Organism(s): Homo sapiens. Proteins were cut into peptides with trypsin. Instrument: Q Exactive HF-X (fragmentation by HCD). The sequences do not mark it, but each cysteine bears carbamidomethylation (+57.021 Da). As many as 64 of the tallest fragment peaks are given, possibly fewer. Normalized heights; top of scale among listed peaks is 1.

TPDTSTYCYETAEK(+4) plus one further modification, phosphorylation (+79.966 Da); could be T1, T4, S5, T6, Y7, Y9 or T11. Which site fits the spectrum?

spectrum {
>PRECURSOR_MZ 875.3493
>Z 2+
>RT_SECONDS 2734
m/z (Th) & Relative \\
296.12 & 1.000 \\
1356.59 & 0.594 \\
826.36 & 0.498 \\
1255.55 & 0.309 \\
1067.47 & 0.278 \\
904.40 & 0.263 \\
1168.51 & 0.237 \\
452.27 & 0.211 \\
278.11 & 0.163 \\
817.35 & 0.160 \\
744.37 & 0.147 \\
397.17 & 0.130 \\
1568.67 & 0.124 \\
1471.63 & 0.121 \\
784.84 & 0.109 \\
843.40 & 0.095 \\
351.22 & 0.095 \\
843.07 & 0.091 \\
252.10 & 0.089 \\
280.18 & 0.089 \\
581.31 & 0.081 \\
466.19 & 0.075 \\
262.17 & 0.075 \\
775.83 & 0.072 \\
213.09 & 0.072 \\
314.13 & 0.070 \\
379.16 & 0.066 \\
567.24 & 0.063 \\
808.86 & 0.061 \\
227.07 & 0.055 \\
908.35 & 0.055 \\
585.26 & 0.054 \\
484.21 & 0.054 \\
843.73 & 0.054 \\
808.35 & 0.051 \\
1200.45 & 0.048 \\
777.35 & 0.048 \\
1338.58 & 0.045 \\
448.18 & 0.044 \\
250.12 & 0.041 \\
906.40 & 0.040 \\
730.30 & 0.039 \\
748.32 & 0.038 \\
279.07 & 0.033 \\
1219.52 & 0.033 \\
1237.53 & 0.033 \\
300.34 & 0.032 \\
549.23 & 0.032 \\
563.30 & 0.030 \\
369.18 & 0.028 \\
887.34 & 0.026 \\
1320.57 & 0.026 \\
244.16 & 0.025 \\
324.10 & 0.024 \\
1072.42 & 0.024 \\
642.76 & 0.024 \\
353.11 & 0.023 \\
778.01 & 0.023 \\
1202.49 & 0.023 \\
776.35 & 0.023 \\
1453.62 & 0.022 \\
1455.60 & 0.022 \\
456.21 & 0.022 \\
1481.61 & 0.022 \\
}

y11 at 1356.59, y12 at 1471.63 and y13 at 1568.67: consistent with T1, not with T4. ion(s): y10 at 1255.55, y11 at 1356.59 and y13 at 1568.67 | fits: T1 | does not fit: S5. Placement on T1 fits y9 at 1168.51, y10 at 1255.55 and y11 at 1356.59; placement on T6 does not. It is on T1, making the peptide T(ph)PDTSTYCYETAEK(+4).

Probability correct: 99%
Assigned peaks: {"int PD": 213.09, "y2-18": 262.17, "b2": 279.07, "y2": 280.18, "b3-98": 296.12, "int PDT": 314.13, "int YC": 324.10, "y3": 351.22, "b4-98": 397.17, "y4": 452.27, "b5-98": 484.21, "y5-18": 563.30, "y5": 581.31, "b6-98": 585.26, "y6": 744.37, "b7-98": 748.32, "y13-18(2+)": 775.83, "y13(2+)": 784.84, "p-98(2+)": 826.36, "y7": 904.40, "b8-98": 908.35, "y8": 1067.47, "y9": 1168.51, "b10-98": 1200.45, "y10-18": 1237.53, "y10": 1255.55, "y11-18": 1338.58, "y11": 1356.59, "y12-18": 1453.62, "y12": 1471.63, "y13": 1568.67}